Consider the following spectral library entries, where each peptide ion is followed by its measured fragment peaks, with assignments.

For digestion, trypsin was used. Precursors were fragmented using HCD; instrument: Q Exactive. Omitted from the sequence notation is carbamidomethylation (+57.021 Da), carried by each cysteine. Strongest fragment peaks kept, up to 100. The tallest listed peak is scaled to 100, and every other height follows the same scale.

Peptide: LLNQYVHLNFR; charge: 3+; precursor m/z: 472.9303
101.071 <16%> Q immonium
103.075 <16%>
105.013 <10%>
110.071 <40%> H immonium
119.049 <10%>
120.081 <17%> F immonium
121.065 <9%>
129.102 <20%>
130.087 <11%>
132.077 <31%>
133.086 <22%>
136.076 <49%> Y immonium
140.145 <9%>
147.102 <11%>
147.113 <24%>
150.067 <9%>
170.118 <51%>
175.119 <14%> y1
199.180 <99%> a2
215.000 <15%>
216.077 <36%>
226.082 <24%>
227.176 <16%> b2
243.108 <50%> int. NQ
248.161 <13%>
319.196 <11%>
343.140 <13%>
343.690 <32%> y5 2+
349.552 <10%>
393.217 <10%>
393.725 <10%>
402.964 <43%>
406.171 <30%> int. NQY
432.280 <15%>
436.231 <33%> y3
455.350 <44%>
503.977 <10%>
529.781 <11%>
530.277 <39%> y8-NH3 2+
542.328 <10%>
543.313 <22%>
549.315 <58%> y4
560.338 <13%>
578.286 <19%>
587.298 <11%> y9-NH3 2+
595.804 <17%> y9 2+
596.306 <23%> y9 2+ iso1
652.855 <13%>
673.430 <12%>
686.374 <100%> y5
730.449 <21%>
785.443 <50%> y6
812.485 <10%>
948.503 <49%> y7
Conf.: secure